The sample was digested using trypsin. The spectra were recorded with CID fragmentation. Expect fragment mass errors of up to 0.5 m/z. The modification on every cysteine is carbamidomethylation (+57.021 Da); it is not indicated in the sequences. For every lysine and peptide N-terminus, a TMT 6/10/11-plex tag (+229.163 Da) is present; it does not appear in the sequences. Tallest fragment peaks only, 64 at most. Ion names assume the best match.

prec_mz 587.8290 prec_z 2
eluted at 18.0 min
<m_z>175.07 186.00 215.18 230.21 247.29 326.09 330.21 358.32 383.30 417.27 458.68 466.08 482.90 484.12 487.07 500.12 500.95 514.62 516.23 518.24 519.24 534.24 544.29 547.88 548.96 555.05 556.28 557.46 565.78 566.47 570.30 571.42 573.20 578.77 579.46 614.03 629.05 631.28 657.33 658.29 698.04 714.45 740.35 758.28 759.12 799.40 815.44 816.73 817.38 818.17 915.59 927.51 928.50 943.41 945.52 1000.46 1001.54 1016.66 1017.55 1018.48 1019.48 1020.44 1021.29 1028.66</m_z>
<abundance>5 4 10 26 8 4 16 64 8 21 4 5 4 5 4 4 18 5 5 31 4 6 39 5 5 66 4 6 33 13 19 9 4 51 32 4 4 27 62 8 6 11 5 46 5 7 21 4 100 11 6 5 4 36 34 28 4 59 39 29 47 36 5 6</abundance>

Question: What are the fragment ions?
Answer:
175.07  y1
417.27  y4
518.24  y5
631.28  y6
817.38  y7
358.32  b1
544.29  b2
657.33  b3
758.28  b4
815.44  b5
943.41  b6
1000.46  b7
500.12  y5-H2O
799.40  y7-H2O
740.35  b4-H2O
330.21  a1
516.23  a2
578.77  prec-H2O(2+)
519.24  y5 iso1
658.29  b3 iso1
759.12  b4 iso1
1001.54  b7 iso1

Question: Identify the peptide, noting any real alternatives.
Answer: QWLTGQGR (very strong, 99%)

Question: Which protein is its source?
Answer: Protein 4.2 (Epb42, P49222, Mus musculus), residues 254 to 261.

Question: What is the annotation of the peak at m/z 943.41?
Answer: You are looking at b6 at m/z 943.41, which corresponds to the first 6 residues (QWLTGQ), charge 1+.

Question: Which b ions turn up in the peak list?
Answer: b1, b2, b3, b4, b5, b6 and b7.

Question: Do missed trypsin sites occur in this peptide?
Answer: No, none.